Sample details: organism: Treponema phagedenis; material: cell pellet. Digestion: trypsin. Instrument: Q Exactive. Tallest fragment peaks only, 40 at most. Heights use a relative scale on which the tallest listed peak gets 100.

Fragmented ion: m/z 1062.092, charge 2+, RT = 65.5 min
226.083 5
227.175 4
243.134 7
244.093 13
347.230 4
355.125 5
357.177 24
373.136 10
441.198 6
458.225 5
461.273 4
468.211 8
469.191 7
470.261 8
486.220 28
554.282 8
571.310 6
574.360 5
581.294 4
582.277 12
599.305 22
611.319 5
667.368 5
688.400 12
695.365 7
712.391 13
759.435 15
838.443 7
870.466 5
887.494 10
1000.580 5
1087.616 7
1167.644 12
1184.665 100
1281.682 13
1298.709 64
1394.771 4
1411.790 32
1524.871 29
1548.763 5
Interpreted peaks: 347.23: y3 | 461.27: y4 | 574.36: y5 | 688.40: y6 | 759.44: y7 | 887.49: y8 | 1000.58: y9 | 1087.62: y10 | 1184.67: y11 | 1298.71: y12 | 1411.79: y13 | 1524.87: y14 | 243.13: b2 | 357.18: b3 | 486.22: b4 | 599.31: b5 | 712.39: b6 | 870.47: y8-NH3 | 1167.64: y11-NH3 | 1281.68: y12-NH3 | 1394.77: y13-NH3 | 468.21: b4-H2O | 469.19: b4-NH3 | 581.29: b5-H2O | 582.28: b5-NH3 | 695.37: b6-NH3 | 458.23: a4 | 571.31: a5 | 226.08: int EN-H2O | 227.18: int IL | 244.09: int EN | 355.13: int ENE-H2O | 373.14: int ENE | 470.26: int NEIL | 611.32: int PSLQAN
Peptide: IENEILINPSLQANLNSLK (confidence 99%)
Modified residues: none; Calculated mass: 2122.1634 Da; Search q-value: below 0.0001; Protein: Chromosomal replication initiator protein DnaA (dnaA, A0A0B7GSL8); Measured neutral mass: 2122.169 Da; Residues the ladder does not order: I1-E2, S17-K19